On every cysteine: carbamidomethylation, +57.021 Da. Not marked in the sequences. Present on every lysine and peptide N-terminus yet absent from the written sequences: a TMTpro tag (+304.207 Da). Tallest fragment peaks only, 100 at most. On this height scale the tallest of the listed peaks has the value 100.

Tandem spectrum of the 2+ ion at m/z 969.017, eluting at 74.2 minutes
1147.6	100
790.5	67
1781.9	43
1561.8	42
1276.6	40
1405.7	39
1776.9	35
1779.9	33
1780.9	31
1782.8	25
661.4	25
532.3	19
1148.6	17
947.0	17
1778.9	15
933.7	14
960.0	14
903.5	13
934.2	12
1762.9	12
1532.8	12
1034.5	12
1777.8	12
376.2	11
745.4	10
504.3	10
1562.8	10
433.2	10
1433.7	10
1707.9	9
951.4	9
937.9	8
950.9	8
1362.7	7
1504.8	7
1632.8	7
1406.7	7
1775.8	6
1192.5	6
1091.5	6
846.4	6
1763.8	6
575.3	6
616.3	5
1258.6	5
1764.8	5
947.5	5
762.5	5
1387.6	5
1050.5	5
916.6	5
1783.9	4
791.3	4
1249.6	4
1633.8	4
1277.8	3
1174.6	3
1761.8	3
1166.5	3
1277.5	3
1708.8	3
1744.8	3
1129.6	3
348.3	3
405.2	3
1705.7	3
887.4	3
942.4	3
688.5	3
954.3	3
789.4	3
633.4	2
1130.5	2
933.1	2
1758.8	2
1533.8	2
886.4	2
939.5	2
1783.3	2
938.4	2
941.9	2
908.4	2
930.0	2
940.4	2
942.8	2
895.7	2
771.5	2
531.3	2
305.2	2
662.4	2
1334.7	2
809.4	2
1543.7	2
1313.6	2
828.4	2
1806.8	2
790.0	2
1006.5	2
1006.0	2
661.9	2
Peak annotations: 575.3 -> y5; 688.5 -> y6; 745.4 -> y7; 846.4 -> y8; 903.5 -> y9; 1050.5 -> y10; 1147.6 -> y11; 1276.6 -> y12; 1405.7 -> y13; 1561.8 -> y15; 376.2 -> b1; 433.2 -> b2; 532.3 -> b3; 661.4 -> b4; 790.5 -> b5; 887.4 -> b6; 1034.5 -> b7; 1091.5 -> b8; 1192.5 -> b9; 1249.6 -> b10; 1362.7 -> b11; 1433.7 -> b12; 1532.8 -> b13; 1762.9 -> b15; 886.4 -> y9-17; 1129.6 -> y11-18; 1258.6 -> y12-18; 1387.6 -> y13-18; 1174.6 -> b9-18; 1744.8 -> b15-18; 348.3 -> a1; 633.4 -> a4; 762.5 -> a5; 504.3 -> a3 or y4; 960.0 -> precursor-18(2+); 791.3 -> b5+i; 1148.6 -> y11+i; 1277.5 -> y12+i; 1406.7 -> y13+i; 1533.8 -> b13+i; 1562.8 -> y15+i; 1763.8 -> b15+i
Best match: AGVEEPFGTGLAVTER
Probability: 99%
Other candidates: nothing close
Mods: only the fixed ones | Backbone bonds with an ion: 14 of 15 | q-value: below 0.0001 | From protein: Transcriptional regulator, SARP family (KY5_2827, A0A291Q8N1) | Protein's organism: Streptomyces formicae

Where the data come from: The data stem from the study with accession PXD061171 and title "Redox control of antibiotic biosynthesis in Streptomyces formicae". The sample comes from Streptomyces formicae. The sample: material: whole-cell biomass; medium: SFM agar; time: 5 days growth. Proteolytic enzyme: trypsin. Peptides were fragmented with CID and the spectra were recorded on Orbitrap Eclipse. Fragments were measured at unit resolution, so match them within 0.5 m/z.